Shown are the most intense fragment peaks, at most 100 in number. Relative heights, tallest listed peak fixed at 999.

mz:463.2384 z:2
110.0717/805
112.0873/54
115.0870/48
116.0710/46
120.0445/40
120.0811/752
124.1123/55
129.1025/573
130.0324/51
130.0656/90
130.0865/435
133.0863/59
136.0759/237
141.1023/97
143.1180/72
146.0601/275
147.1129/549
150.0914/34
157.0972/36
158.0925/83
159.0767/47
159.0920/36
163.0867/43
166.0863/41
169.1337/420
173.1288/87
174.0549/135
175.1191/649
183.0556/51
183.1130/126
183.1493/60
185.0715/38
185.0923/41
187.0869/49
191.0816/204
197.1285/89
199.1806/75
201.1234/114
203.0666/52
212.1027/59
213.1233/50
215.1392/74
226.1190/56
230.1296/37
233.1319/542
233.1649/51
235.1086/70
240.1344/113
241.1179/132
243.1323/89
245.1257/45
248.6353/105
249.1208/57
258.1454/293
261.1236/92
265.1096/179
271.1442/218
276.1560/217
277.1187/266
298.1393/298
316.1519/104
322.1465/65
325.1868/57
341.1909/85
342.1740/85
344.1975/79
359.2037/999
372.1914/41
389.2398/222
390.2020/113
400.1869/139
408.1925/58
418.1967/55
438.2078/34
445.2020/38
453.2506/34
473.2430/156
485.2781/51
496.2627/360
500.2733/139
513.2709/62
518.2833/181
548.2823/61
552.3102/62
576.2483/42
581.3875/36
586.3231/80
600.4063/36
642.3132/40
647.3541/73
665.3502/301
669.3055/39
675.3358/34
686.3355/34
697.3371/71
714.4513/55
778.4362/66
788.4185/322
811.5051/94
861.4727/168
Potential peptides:
1. M[+15.9949]LFELEK - 99%
Mods: oxidation on M1
Elemental formula: C42H68N8O13S
Theoretical neutral mass: 924.4627 Da
Precursor mass error: -0.4 ppm
Intensity explained: 34%
Assignments: Imm-F at 120.0811; y(1)-H2O at 129.1025; y(1)-NH3 at 130.0865; y(1) at 147.1129; b(2)-CH4SO at 197.1285; a(2) at 233.1319; y(2)-H2O at 258.1454; b(2) at 261.1236; y(2) at 276.1560; b(3)-CH4SO at 344.1975; int LFE-H2O at 372.1914; y(3) at 389.2398; int LFE at 390.2020; b(3) at 408.1925; b(4)-CH4SO at 473.2430; y(4)-H2O at 500.2733; y(4) at 518.2833; b(5)-CH4SO at 586.3231; y(5) at 665.3502; y(6) at 778.4362

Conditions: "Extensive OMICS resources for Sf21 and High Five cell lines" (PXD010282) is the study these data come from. Species in the dataset: Spodoptera frugiperda and Trichoplusia ni. Conditions of this sample: strain: Sf21; material: cells; extract: tryptic peptides, high pH reversed-phase prefractionated; method: MaxQuant Andromeda peak list, HCD FTMS. Protein digestion was performed with trypsin. The peak lists were processed by MaxQuant, which moves fragments of known charge to their 1+ m/z.